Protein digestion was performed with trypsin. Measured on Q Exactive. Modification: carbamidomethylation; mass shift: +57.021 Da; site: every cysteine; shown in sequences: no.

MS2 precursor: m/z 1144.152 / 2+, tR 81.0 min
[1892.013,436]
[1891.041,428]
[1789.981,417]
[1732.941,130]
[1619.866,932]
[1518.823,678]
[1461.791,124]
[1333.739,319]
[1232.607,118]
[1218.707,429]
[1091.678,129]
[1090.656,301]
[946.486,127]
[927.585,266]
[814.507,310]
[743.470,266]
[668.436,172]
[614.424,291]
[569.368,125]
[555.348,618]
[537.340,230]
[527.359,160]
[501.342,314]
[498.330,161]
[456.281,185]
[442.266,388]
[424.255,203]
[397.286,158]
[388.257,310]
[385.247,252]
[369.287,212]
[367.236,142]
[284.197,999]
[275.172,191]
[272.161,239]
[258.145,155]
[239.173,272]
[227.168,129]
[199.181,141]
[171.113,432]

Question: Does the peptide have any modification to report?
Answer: No, there is none to report.

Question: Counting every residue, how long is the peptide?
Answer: 22 residues long.

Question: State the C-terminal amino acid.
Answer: Lysine (K).

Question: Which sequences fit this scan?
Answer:
1. VALITGITGQDGAYLAELLLQK 99%

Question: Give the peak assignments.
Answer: b3 284.197 | y15 1619.866 | y14 1518.823 | b6 555.348 | b2 171.113 | y11 1218.707 | y18 1891.041 | y17 1789.981 | y12 1333.739 | y4 501.342 | y3 388.257 | y7 814.507 | y9 1090.656 | y5 614.424 | y8 927.585 | y6 743.470 | internal LITG 385.247 | internal ITG 272.161 | b6-H2O 537.340 | a4 369.287 | y2 275.172 | b7 668.436 | b5 498.330 | a6 527.359 | b4 397.286 | y2-NH3 258.145 | y16 1732.941 | y13 1461.791